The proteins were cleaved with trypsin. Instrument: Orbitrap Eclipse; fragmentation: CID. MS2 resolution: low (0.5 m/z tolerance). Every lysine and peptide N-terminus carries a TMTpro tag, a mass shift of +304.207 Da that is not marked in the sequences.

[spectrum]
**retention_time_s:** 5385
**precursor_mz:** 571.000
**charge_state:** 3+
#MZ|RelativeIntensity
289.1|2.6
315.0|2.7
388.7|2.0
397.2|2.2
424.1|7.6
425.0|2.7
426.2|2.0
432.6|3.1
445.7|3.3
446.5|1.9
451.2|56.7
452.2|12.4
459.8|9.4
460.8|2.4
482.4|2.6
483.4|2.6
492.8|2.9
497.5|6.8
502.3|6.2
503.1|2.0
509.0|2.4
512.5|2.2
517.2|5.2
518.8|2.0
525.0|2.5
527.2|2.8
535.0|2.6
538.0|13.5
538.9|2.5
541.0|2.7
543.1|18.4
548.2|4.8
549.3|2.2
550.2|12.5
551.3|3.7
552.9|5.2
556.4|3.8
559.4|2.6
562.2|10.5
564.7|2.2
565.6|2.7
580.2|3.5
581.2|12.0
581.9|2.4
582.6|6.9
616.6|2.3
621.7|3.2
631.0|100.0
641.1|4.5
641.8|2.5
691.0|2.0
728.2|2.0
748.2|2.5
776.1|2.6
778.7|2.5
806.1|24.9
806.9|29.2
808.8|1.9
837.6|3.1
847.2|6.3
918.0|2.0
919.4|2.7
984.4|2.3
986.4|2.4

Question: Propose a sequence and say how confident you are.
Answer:
  TNDLVADQVK (almost certain)

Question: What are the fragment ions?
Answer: y5^2 432.6, y1 451.2, y1 13C 452.2, b6^2 459.8, y2 550.2, y2 13C 551.3, b8^2 581.2, b9^2 631.0, b4 748.2

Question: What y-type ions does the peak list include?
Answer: y1, y2 and y5.

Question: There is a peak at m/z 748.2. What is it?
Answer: The ion at m/z 748.2 is b4, corresponding to the first 4 residues (TNDL), charge 1+.